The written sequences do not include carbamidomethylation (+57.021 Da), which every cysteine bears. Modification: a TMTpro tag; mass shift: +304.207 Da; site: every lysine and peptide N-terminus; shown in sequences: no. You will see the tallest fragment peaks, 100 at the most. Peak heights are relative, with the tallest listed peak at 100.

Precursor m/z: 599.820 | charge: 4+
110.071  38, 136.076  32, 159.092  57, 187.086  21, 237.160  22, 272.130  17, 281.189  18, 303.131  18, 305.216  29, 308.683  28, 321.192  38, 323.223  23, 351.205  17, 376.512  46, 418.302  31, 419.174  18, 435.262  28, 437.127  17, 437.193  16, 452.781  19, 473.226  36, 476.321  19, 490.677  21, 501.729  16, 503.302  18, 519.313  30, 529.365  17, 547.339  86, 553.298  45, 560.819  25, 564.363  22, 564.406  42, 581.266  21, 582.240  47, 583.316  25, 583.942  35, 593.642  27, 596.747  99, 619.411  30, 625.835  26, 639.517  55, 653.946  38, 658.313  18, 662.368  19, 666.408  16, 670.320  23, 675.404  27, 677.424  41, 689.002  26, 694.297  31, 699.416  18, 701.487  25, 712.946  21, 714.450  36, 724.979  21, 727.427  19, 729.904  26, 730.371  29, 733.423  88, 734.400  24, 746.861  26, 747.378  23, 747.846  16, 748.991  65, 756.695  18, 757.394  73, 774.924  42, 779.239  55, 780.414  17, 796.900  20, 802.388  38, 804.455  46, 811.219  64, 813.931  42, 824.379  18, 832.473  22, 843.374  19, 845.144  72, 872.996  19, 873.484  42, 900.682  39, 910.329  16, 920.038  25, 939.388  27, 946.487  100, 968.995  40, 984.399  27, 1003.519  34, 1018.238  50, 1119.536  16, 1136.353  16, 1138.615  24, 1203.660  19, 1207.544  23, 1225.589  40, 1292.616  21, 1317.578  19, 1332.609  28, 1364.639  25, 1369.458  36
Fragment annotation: imm W 159.09, intact tag 305.22, b1+ 418.30, y5++ 452.78, y6++ 503.30, b2+ 547.34, y7++ 560.82, y3+ 677.42, b3+ 733.42, y10++ 747.38, y11++ 796.90, b4+ 804.46
Ranking:
1. LEWAVDEEDTARPEK | 0.90
Elemental formula: C93[13C]14H168N22[15N]4O35
Calculated monoisotopic mass: 2395.2516 Da
Share of listed intensity explained: 15%
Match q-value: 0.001
Protein's organism: Homo sapiens
Measured neutral mass: 2395.251 Da
Order not fixed by the main ion series: D6-E8, A11-R12, P13-K15

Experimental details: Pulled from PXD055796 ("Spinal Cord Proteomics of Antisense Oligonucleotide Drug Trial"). Taxon: Homo sapiens. Conditions of this sample: run type: fraction series; material: spinal cord tissue; extract: high-pH reversed-phase peptide fraction; fraction: 56. Proteolysis: trypsin. Spectra were acquired by HCD fragmentation; the instrument was Orbitrap Astral.